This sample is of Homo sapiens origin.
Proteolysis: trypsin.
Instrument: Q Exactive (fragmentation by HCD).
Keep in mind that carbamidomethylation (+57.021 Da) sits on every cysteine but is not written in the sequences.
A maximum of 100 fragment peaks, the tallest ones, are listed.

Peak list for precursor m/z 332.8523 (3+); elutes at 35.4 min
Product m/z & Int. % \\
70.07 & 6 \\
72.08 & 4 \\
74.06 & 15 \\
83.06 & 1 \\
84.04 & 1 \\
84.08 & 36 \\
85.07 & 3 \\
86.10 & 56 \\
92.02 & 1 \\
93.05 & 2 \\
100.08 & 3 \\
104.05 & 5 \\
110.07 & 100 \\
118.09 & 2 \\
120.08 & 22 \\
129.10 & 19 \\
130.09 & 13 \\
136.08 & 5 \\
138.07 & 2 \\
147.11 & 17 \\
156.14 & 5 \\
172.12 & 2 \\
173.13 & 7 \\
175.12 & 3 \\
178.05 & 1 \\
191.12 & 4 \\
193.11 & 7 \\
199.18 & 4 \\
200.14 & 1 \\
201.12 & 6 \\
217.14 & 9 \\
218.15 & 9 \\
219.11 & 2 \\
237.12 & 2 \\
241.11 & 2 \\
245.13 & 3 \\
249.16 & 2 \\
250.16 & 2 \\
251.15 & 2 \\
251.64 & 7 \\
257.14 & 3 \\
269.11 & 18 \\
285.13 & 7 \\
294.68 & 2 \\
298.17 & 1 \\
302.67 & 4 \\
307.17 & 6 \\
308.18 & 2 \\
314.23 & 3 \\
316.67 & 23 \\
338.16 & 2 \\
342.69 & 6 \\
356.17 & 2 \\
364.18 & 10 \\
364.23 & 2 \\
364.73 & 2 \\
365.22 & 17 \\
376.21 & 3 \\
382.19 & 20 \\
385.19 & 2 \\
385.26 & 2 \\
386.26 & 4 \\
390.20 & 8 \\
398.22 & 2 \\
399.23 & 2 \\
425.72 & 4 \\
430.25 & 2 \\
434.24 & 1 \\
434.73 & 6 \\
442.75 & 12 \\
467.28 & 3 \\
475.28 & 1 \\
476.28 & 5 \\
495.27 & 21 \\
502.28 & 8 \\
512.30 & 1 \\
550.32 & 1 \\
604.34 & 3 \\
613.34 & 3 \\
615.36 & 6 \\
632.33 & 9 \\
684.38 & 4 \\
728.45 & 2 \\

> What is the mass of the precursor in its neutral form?
First m/z − 1.00728, then × 3: 995.535 Da.

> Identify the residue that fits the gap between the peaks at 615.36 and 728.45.
The gap comes to 113.09. The residue that fits is leucine or isoleucine (L/I), residue mass 113.08.

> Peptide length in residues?
A total of 8 residues.

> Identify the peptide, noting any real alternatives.
HMILHFAK
Estimated probability: 99%

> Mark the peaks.
74.06 -> y1(2+), 84.08 -> imm K-NH3, 86.10 -> imm L/I, 104.05 -> imm M, 110.07 -> imm H, 120.08 -> imm F, 129.10 -> y1-H2O, 130.09 -> y1-NH3, 147.11 -> y1, 191.12 -> FA-CO internal, 200.14 -> y2-H2O, 201.12 -> y2-NH3, 217.14 -> MI-CO internal, 218.15 -> y2, 219.11 -> FA internal, 241.11 -> a2, 245.13 -> MI internal, 251.15 -> LH internal, 251.64 -> y4(2+), 257.14 -> HF-CO internal, 269.11 -> b2, 285.13 -> HF internal, 308.18 -> y5(2+), 316.67 -> b5(2+), 356.17 -> HFA internal, 364.18 -> b3-H2O, 364.23 -> ILH internal, 364.73 -> y6(2+), 365.22 -> y3, 382.19 -> b3, 390.20 -> b6(2+), 398.22 -> LHF internal, 425.72 -> b7(2+), 430.25 -> y7(2+), 467.28 -> a4, 495.27 -> b4, 502.28 -> y4, 604.34 -> a5, 615.36 -> y5, 632.33 -> b5, 728.45 -> y6

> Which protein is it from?
6-phosphofructo-2-kinase/fructose-2,6-bisphosphatase 3 (PFKFB3, Q16875), residues 135 to 142.